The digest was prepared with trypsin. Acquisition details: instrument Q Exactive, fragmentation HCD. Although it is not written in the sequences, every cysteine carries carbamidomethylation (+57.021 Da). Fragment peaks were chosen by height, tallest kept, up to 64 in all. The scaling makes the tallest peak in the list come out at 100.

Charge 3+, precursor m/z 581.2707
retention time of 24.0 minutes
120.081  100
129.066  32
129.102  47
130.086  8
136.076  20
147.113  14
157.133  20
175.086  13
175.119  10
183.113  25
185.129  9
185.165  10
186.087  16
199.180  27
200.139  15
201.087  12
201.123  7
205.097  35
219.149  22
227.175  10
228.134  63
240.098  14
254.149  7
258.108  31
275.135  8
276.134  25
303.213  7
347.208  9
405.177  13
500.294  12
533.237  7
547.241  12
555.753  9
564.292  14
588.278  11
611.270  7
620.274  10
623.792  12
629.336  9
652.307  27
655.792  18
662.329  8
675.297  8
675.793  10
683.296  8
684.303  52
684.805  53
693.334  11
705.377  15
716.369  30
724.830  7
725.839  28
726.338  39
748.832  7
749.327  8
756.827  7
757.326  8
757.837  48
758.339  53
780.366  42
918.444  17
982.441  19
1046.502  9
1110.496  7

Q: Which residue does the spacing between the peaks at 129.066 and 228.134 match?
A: That is a gap of 99.068, so it matches valine (V) (residue mass 99.068).

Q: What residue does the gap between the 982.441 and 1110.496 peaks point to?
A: The gap equals 128.055 and corresponds to glutamine (Q), which has a residue mass of 128.059.

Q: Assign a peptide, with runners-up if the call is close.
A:
1. AGVFGAEQW[Oxidation]SENM[Oxidation]RK, probability 90%

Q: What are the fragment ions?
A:
120.081 imm(F)
129.066 b2
129.102 y1-18
130.086 y1-17
147.113 y1
200.139 a3
201.087 internal-AE
205.097 internal-FG
228.134 b3
240.098 internal-EQ-18
258.108 internal-EQ
276.134 internal-FGA
303.213 y2
405.177 internal-FGAE
500.294 y4-64
547.241 y8-17(2+)
555.753 y8(2+)
564.292 y4
588.278 y9-64(2+)
611.270 y9-18(2+)
620.274 y9(2+)
623.792 y10-64(2+)
629.336 y5-64
652.307 y11-64(2+)
655.792 y10(2+)
675.297 y11-18(2+)
675.793 y11-17(2+)
684.303 y11(2+)
684.805 y11(2+) iso1
693.334 y5
716.369 y6-64
725.839 y12-64(2+)
726.338 y12-64(2+) iso1
748.832 y12-18(2+)
749.327 y12-17(2+)
757.837 y12(2+)
758.339 y12(2+) iso1
780.366 y6
918.444 y7-64
982.441 y7
1046.502 y8-64
1110.496 y8

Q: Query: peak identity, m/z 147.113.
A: Assignment for m/z 147.113: y1, i.e. the last residue (K), charge 1+.

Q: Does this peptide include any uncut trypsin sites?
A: n = 1; after R14.

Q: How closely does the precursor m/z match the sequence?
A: The expected m/z is 581.2703, making the error +0.7 ppm.